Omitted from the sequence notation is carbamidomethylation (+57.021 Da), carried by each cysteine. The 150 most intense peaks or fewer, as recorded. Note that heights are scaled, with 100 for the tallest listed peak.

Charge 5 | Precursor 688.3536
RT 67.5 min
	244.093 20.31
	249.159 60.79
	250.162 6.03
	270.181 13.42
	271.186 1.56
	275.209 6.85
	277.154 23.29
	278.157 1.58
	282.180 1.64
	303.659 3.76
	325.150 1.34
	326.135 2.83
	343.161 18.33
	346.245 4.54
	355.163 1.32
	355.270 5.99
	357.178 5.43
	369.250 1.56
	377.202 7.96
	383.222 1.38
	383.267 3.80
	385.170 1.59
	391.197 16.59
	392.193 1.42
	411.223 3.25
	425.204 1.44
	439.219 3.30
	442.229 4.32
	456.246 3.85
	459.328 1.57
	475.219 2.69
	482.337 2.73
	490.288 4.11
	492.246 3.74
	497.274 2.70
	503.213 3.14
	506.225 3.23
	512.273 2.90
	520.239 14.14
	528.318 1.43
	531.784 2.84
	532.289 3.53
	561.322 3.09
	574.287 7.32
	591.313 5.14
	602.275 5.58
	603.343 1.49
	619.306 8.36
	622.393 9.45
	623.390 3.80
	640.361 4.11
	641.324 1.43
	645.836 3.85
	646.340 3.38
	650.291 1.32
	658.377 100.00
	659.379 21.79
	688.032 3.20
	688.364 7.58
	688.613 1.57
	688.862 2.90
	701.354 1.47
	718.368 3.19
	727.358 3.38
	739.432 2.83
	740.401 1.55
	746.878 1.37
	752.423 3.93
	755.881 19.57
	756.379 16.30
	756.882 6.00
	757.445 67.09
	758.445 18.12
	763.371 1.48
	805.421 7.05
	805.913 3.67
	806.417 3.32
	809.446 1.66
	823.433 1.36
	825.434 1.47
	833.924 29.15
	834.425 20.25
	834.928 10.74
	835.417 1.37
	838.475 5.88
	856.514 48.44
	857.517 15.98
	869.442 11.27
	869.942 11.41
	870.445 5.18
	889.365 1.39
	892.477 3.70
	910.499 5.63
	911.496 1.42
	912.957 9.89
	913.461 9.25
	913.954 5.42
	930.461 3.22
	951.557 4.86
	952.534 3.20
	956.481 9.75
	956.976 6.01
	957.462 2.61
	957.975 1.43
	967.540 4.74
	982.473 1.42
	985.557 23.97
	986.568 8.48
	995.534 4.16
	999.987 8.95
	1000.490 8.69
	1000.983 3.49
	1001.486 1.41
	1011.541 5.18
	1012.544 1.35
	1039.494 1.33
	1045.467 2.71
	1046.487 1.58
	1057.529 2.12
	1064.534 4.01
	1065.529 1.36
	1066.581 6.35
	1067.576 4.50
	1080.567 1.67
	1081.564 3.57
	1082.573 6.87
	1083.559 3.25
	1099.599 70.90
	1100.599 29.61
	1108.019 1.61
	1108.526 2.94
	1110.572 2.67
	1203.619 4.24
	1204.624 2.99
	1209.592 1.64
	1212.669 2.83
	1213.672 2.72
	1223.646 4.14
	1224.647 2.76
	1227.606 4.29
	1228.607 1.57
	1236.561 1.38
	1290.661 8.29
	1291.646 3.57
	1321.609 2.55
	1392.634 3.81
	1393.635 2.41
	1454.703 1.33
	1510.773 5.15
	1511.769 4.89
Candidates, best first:
1. IVGIVKPQEGTTSESSSAGVGYSHDLTDYLAKK, probability 99%
Mods: none | Formula: C150H241N39O53 | Calculated monoisotopic mass: 3436.7362 Da | Matched intensity: 29% | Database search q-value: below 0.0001 | Observed mass: 3436.732 Da
Fragment assignments: 270.18 b3, 271.19 b3 iso1, 275.21 y2, 346.25 y3, 355.16 internal PQE, 355.27 a4, 369.25 internal VGIV, 383.27 b4, 411.22 y7-NH3 2+, 459.33 y4, 482.34 b5, 603.34 b12-H2O 2+, 622.39 y5, 623.39 y5 iso1, 645.84 y11 2+, 646.34 y11 2+ iso1, 718.37 y12-H2O 2+, 727.36 y12 2+, 746.88 y13-H2O 2+, 755.88 y13 2+, 756.38 y13 2+ iso1, 756.88 y13 2+ iso2, 805.42 y14 2+, 833.92 y15 2+, 834.43 y15 2+ iso1, 834.93 y15 2+ iso2, 838.48 y7, 869.44 y16 2+, 869.94 y16 2+ iso1, 870.45 y16 2+ iso2, 912.96 y17 2+, 913.46 y17 2+ iso1, 951.56 y8, 956.48 y18 2+, 956.98 y18 2+ iso1, 999.99 y19 2+, 1000.49 y19 2+ iso1, 1000.98 y19 2+ iso2, 1001.49 y19 2+ iso3, 1064.53 y20 2+, 1066.58 y9, 1067.58 y9 iso1, 1108.02 y21 2+, 1108.53 y21 2+ iso1, 1203.62 y10, 1204.62 y10 iso1, 1290.66 y11, 1291.65 b26-H2O 2+, 1510.77 y13, 1511.77 y13 iso1
Further peaks fit a co-eluting peptide: YLNEVVPALTEK [z=2] - 277.15 b2, 377.20 y3, 391.20 b3, 490.29 y4, 520.24 b4, 561.32 y5, 619.31 b5, 658.38 y6, 757.45 y7, 856.51 y8, 985.56 y9, 1099.60 y10, 1100.60 b10

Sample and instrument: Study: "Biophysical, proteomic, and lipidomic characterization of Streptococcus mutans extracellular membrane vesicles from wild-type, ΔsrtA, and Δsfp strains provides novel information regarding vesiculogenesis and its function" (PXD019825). Species sampled: Streptococcus mutans serotype C. The sample: material: cytoplasmic membrane; medium: Terleckyj defined medium; genotype: wild type. For digestion, trypsin was used. Instrument used: Q Exactive HF.